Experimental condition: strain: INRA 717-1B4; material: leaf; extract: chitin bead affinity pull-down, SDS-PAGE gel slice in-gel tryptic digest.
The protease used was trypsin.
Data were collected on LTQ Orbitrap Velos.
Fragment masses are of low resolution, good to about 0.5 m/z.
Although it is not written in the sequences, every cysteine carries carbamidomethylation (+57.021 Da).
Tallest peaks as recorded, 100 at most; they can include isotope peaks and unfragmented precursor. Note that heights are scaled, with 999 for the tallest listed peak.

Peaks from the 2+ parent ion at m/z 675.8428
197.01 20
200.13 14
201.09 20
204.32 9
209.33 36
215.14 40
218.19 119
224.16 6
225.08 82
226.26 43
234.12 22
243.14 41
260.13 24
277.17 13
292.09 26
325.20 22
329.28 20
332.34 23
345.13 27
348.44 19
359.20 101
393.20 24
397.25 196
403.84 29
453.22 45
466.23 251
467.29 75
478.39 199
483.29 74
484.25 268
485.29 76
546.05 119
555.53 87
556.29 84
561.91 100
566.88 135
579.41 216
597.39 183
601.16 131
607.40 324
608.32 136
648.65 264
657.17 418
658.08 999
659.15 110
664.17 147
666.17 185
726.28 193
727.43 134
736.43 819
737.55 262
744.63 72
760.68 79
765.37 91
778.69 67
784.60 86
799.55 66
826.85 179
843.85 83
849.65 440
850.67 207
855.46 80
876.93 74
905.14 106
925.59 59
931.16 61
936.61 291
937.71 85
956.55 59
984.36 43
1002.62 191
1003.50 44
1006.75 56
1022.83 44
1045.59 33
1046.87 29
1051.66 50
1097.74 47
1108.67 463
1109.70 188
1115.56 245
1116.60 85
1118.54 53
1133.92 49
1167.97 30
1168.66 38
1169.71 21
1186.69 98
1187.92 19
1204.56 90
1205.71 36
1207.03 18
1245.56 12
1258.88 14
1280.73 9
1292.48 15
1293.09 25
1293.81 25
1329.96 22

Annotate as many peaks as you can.
215.14: a2+
218.19: y2+
243.14: b2+
397.25: b4-H2O+
478.39: y4+
484.25: b5-H2O+
546.05: y10-H2O++
597.39: b6-H2O+
607.40: y5+
608.32: y5+ isotope
736.43: y6+
737.55: y6+ isotope
849.65: y7+
850.67: y7+ isotope
855.46: b8-H2O+
936.61: y8+
937.71: y8+ isotope
1002.62: b9-H2O+
1003.50: b9-H2O+ isotope
1051.66: y9+
1108.67: y10+
1109.70: y10+ isotope
1115.56: b10-H2O+
1116.60: b10-H2O+ isotope
1186.69: b11-H2O+
1204.56: b11+
1205.71: b11+ isotope

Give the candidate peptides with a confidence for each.
EIGDSLEEFLAK
Posterior probability: 99%

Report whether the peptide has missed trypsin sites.
None were missed.

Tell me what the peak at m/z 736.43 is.
The annotation at m/z 736.43 is y6+, which stands for the last 6 residues (EEFLAK), charge 1+.

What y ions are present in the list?
y2, y4, y5, y6, y7, y8, y9 and y10.

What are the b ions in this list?
b2 and b11.